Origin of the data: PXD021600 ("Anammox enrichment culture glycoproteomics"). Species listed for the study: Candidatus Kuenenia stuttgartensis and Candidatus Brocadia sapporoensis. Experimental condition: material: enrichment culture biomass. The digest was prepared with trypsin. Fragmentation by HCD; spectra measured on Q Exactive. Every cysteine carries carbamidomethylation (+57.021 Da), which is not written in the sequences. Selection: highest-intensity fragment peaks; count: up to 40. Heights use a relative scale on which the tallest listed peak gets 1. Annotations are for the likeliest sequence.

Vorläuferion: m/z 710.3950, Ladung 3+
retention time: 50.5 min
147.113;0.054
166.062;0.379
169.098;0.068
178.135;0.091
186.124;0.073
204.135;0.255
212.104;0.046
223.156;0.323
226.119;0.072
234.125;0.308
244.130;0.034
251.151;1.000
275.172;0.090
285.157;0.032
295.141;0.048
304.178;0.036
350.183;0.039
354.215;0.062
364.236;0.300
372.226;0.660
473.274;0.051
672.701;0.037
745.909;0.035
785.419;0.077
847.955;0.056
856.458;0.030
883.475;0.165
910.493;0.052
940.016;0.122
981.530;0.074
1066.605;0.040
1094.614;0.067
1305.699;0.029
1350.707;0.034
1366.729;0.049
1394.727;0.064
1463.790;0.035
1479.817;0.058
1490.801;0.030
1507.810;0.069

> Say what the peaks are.
147.113 [y1]; 169.098 [internal-AP]; 186.124 [y2-H2O]; 204.135 [y2]; 212.104 [internal-PN]; 223.156 [a2]; 226.119 [internal-PAG]; 251.151 [b2]; 275.172 [y3]; 354.215 [y4-H2O]; 364.236 [b3]; 372.226 [y4]; 473.274 [y5]; 672.701 [y20³⁺]; 745.909 [y15²⁺]; 785.419 [y8]; 847.955 [y17²⁺]; 856.458 [y9]; 883.475 [y18²⁺]; 940.016 [y19²⁺]; 1490.801 [y15]

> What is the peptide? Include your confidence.
IHIAGFGPNRPIAPNTTPAGK
Confidence: near certain, 99%
Runners-up: none